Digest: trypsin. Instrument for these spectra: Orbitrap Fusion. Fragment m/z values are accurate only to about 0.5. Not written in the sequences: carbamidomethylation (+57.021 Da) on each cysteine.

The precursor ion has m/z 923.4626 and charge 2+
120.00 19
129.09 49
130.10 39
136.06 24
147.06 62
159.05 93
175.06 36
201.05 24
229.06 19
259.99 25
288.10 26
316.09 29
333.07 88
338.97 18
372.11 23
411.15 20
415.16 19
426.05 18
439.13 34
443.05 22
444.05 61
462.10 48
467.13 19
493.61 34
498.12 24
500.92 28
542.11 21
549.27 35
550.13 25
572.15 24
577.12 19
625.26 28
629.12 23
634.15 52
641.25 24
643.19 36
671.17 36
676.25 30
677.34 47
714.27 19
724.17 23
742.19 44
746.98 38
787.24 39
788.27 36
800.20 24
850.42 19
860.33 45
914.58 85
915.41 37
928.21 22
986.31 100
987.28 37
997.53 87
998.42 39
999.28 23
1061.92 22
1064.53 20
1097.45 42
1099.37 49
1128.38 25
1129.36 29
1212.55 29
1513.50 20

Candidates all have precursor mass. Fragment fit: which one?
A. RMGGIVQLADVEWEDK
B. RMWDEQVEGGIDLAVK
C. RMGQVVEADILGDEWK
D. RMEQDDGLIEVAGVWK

Option C: RMGQVVEADILGDEWK. A count of matched b and y ions gives 5 for A, 6 for B, 18 for C and 6 for D.

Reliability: 99%
Fragment annotation: a1 = 129.09 | y1 = 147.06 | immonium W = 159.05 | a2 = 259.99 | b2 = 288.10 | y2-NH3 = 316.09 | y2 = 333.07 | y3 = 462.10 | b9(2+) = 493.61 | b5 = 572.15 | y4 = 577.12 | y5 = 634.15 | b6 = 671.17 | b7 = 800.20 | b15(2+) = 850.42 | y7 = 860.33 | prec-H2O(2+) = 914.58 | b9 = 986.31 | b9 13C = 987.28 | b10 = 1099.37 | b11 = 1212.55 | b14 = 1513.50